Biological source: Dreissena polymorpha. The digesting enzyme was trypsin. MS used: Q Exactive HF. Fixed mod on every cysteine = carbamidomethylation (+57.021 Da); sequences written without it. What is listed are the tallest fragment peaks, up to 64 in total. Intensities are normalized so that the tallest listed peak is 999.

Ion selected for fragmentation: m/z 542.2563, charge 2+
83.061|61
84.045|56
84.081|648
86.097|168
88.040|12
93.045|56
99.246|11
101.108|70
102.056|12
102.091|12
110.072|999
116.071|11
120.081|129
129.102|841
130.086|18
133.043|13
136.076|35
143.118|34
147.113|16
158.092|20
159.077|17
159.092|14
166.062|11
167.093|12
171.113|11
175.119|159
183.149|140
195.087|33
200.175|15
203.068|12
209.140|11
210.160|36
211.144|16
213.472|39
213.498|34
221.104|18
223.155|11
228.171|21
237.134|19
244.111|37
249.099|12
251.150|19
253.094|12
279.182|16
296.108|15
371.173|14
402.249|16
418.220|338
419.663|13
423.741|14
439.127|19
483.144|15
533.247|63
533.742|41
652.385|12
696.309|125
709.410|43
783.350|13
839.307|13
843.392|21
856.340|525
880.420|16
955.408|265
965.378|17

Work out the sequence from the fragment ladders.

The precursor ion at m/z 542.2563 carries charge 2+, so its neutral mass is 1082.498 Da.

Beginning at water plus a proton (19.018), read the y ions from the C-terminus:
y1 175.119: +156.101 = R
y3 418.220: +243.101 = a gap consistent with D + Q, or E + N, or G + W
y4 533.247: +115.027 = D
y5 696.309: +163.062 = Y
y6 856.340: +160.031 = C(+57.02)
y7 955.408: +99.068 = V
Intact peptide (MH+) less the final y ion: 128.10 = K

Reading, N- to C-terminus: KVCYD[243.101 Da]R (unresolved stretches are given as masses).

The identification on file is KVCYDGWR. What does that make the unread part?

- GW: calculated 243.101, observed 243.101
The peptide's calculated mass is 1082.497 Da.

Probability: 99%
What each peak is: 175.12 [y1], 418.22 [y3], 533.25 [y4], 696.31 [y5], 856.34 [y6], 955.41 [y7], 228.17 [b2], 158.09 [y1-NH3], 839.31 [y6-NH3], 210.16 [b2-H2O], 211.14 [b2-NH3], 371.17 [b3-NH3], 101.11 [a1], 200.18 [a2], 533.74 [precursor-NH3++], 439.13 [int. CYD], 84.08 [imm K-NH3], 88.04 [imm D], 133.04 [imm C(cam)], 136.08 [imm Y], 159.09 [imm W]